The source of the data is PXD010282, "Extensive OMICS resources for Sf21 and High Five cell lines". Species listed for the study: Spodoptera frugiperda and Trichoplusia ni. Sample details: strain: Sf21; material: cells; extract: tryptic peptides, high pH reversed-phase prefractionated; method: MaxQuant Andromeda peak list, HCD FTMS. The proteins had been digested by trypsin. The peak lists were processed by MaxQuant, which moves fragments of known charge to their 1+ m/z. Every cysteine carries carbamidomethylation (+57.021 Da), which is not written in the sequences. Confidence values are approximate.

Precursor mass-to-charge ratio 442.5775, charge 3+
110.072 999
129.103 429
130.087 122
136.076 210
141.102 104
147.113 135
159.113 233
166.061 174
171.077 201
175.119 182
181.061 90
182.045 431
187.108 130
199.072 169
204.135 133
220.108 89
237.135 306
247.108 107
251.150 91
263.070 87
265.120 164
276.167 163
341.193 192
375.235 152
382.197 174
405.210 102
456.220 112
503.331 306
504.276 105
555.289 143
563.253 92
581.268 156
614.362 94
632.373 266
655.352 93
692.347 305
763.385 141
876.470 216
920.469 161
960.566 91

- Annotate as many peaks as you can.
  147.113 is y1, 503.331 is y4, 632.373 is y5, 237.135 is b2, 581.268 is b5, 129.103 is y1-H2O, 130.087 is y1-NH3, 614.362 is y5-H2O, 563.253 is b5-H2O, 110.072 is immonium H

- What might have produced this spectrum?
    VHTDQLESIRK (very strong)

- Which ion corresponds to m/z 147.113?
  m/z 147.113 corresponds to y1, i.e. the last residue (K), charge 1+.

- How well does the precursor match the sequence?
  The m/z should be 442.5772 in theory, so the error is +0.6 ppm.